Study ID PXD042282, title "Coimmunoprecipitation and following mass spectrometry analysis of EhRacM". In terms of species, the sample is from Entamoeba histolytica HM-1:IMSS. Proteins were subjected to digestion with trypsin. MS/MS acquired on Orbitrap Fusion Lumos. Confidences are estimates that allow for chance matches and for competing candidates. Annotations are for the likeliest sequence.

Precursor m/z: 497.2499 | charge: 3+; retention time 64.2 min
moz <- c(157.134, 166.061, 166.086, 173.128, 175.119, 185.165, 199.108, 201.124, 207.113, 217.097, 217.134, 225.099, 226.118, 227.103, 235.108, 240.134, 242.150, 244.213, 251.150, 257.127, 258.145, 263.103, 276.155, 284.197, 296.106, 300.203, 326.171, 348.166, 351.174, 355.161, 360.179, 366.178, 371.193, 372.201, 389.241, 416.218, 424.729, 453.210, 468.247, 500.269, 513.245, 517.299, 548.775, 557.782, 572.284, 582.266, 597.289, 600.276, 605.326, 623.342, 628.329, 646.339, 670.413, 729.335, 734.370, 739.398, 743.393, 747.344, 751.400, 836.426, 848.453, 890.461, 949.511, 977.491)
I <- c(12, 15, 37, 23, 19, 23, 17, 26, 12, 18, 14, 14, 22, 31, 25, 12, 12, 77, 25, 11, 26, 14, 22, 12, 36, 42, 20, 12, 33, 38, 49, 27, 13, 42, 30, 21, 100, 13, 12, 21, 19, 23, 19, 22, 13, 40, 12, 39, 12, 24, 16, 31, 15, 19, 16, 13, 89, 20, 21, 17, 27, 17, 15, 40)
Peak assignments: a2 at 235.108; b4 2+ at 257.127; y2-H2O at 258.145; b2 at 263.103; y2 at 276.155; internal PEQ at 355.161; internal DIH at 366.178; internal EQL at 371.193; y6 2+ at 372.201; y3 at 389.241; internal DIHS at 453.210; internal PEQL at 468.247; y4-NH3 at 500.269; b4 at 513.245; y4 at 517.299; y9-H2O 2+ at 548.775; y9 2+ at 557.782; a5 at 572.284; b5-H2O at 582.266; internal PEQLE at 597.289; b5 at 600.276; y5-H2O at 628.329; y5 at 646.339; b6-H2O at 729.335; y6 at 743.393; b6 at 747.344; y7 at 890.461; y8 at 977.491
First choice: FDIHSFPEQLEK
Estimated probability: 99%
Cleavages seen: 9 of 11; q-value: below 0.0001; From protein: Thioredoxin (EHI_182480, C4LVA3); Protein positions: 270-281; Taxon: Entamoeba histolytica; Measured neutral mass: 1488.728 Da; Order taken from the database: F1-D2, E11-K12